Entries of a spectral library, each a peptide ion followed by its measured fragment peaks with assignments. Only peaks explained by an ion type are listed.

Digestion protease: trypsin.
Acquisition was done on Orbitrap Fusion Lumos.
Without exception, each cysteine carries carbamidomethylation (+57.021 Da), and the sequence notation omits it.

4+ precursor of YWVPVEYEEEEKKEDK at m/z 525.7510
1326.608 / 999 <y10>
350.149 / 872 <b2>
136.076 / 846 <immonium Y>
1437.639 / 703 <y11-H2O>
1455.647 / 580 <y11>
449.219 / 512 <b3>
129.102 / 499 <y1-H2O>
546.271 / 489 <b4>
1145.528 / 436 <y9-H2O>
1163.538 / 419 <y9>
102.055 / 358 <immonium E>
265.117 / 340 <internal EY-CO>
518.272 / 290 <a4>
1016.483 / 276 <y8-H2O>
293.112 / 201 <internal EY>
169.133 / 201 <internal VP-CO>
147.113 / 198 <y1>
1308.585 / 184 <y10-H2O>
322.155 / 179 <a2>
517.755 / 175 <y8²⁺>
326.169 / 157 <internal PVE>
197.128 / 149 <internal VP>
262.139 / 148 <y2>
259.093 / 146 <internal EE>
551.262 / 137 <y13³⁺>
1651.767 / 131 <y13>
130.086 / 124 <y1-NH3>
647.370 / 116 <y5>
444.229 / 108 <y7-H2O²⁺>
645.338 / 107 <b5>
776.416 / 106 <y6>
241.081 / 95 <internal EE-H2O>
501.261 / 82 <y4-H2O>
159.092 / 81 <immonium W>
Match confidence: almost certain

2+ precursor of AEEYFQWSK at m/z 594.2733
173.092 / 999 <a2>
201.087 / 775 <b2>
420.224 / 564 <y3>
858.413 / 531 <y6>
695.350 / 519 <y5>
120.081 / 376 <immonium F>
102.055 / 265 <immonium E>
548.283 / 248 <y4>
531.257 / 243 <y4-NH3>
136.076 / 241 <immonium Y>
276.134 / 241 <internal FQ>
987.457 / 219 <y7>
330.129 / 204 <b3>
234.145 / 198 <y2>
147.113 / 192 <y1>
439.194 / 165 <internal YFQ>
265.120 / 129 <internal EY-CO>
129.102 / 121 <y1-H2O>
293.113 / 107 <internal EY>
130.086 / 97 <y1-NH3>
970.436 / 95 <y7-NH3>
530.271 / 88 <y4-H2O>
969.443 / 73 <y7-H2O>
101.071 / 59 <immonium Q>
231.097 / 52 <internal EE-CO>
241.081 / 46 <internal EE-H2O>
259.093 / 45 <internal EE>
283.143 / 44 <internal YF-CO>
311.138 / 39 <internal YF>
159.091 / 39 <immonium W>
1116.495 / 39 <y8>
312.118 / 37 <b3-H2O>
287.149 / 37 <internal QW-CO>
315.144 / 36 <internal QW>
568.239 / 34 <internal EYFQ>
462.213 / 34 <internal FQW>
Match confidence: almost certain

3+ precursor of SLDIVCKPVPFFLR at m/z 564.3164
875.513 / 999 <y7>
173.128 / 680 <a2>
679.392 / 466 <y5>
201.123 / 265 <b2>
289.132 / 204 <internal CK>
316.150 / 195 <b3>
1003.606 / 195 <y8>
1490.816 / 163 <y12>
1163.634 / 128 <y9>
582.334 / 121 <y4>
229.118 / 119 <internal LD>
260.106 / 92 <internal VC>
328.186 / 68 <internal DIV>
1262.712 / 67 <y10>
435.270 / 48 <y3>
778.459 / 40 <y6>
175.119 / 39 <y1>
662.365 / 38 <y5-NH3>
133.043 / 34 <immonium C(cam)>
429.232 / 29 <b4>
401.238 / 27 <a4>
388.200 / 25 <internal VCK>
485.253 / 22 <internal VCKP>
217.132 / 19 <internal PF-CO>
858.486 / 19 <y7-NH3>
245.128 / 19 <internal PF>
392.198 / 18 <internal PFF>
169.134 / 18 <internal PV-CO>
232.110 / 16 <internal VC-CO>
325.223 / 15 <internal KPV>
373.189 / 14 <internal IVC>
488.216 / 14 <internal DIVC>
120.081 / 13 <immonium F>
528.301 / 12 <b5>
197.128 / 12 <internal PV>
505.279 / 11 <internal PFFL>
418.244 / 11 <y3-NH3>
288.203 / 11 <y2>
298.139 / 10 <b3-H2O>
Match confidence: almost certain

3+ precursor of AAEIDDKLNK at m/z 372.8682
732.387 / 999 <y6>
129.102 / 982 <y1-H2O>
115.086 / 898 <a2>
173.092 / 620 <internal AE-CO>
617.361 / 486 <y5>
261.155 / 428 <y2>
472.239 / 413 <internal IDDK>
143.081 / 408 <b2>
201.087 / 398 <internal AE>
845.471 / 382 <y7>
102.055 / 292 <immonium E>
147.113 / 275 <y1>
244.129 / 270 <a3>
502.335 / 240 <y4>
130.086 / 208 <y1-NH3>
956.503 / 182 <y8-H2O>
715.362 / 177 <y6-NH3>
359.156 / 167 <internal DDK>
357.214 / 130 <y3-NH3>
714.375 / 89 <y6-H2O>
229.118 / 58 <internal ID>
201.124 / 57 <internal ID-CO>
272.124 / 55 <b3>
251.671 / 53 <y4²⁺>
471.258 / 50 <internal DKLN>
344.146 / 44 <internal IDD>
300.672 / 42 <y5-NH3²⁺>
356.229 / 39 <y3-H2O>
484.324 / 38 <y4-H2O>
485.311 / 37 <y4-NH3>
600.337 / 36 <y5-NH3>
Match confidence: almost certain